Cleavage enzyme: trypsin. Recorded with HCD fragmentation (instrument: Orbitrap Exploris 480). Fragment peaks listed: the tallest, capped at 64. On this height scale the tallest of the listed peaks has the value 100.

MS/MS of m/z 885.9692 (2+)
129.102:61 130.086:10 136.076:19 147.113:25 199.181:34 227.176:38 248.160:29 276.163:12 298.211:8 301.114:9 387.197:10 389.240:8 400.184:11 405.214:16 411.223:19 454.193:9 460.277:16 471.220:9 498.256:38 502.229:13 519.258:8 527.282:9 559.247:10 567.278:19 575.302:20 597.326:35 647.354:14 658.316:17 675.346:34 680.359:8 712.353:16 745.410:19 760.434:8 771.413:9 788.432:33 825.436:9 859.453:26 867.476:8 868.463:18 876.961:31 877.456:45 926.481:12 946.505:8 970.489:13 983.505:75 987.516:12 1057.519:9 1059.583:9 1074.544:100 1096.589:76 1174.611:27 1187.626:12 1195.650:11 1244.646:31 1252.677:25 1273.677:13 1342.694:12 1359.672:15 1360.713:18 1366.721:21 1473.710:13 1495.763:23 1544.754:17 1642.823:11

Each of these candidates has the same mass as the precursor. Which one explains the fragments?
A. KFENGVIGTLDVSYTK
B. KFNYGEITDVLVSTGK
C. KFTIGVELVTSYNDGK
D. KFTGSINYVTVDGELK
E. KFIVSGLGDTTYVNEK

Best fit: A

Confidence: 99%
Annotated peaks:
147.113  y(1)
248.160  y(2)
411.223  y(3)
498.256  y(4)
597.326  y(5)
712.353  y(6)
825.436  y(7)
926.481  y(8)
983.505  y(9)
1096.589  y(10)
1195.650  y(11)
1252.677  y(12)
1366.721  y(13)
1495.763  y(14)
1642.823  y(15)
405.214  b(3)
519.258  b(4)
675.346  b(6)
788.432  b(7)
946.505  b(9)
1059.583  b(10)
1174.611  b(11)
1273.677  b(12)
1360.713  b(13)
129.102  y(1)-H2O
130.086  y(1)-NH3
502.229  b(4)-NH3
559.247  b(5)-NH3
658.316  b(6)-NH3
1342.694  b(13)-H2O
647.354  a(6)
760.434  a(7)
876.961  prec-H2O++
877.456  prec-NH3++
301.114  internal ENG
400.184  internal ENGV
136.076  imm. Y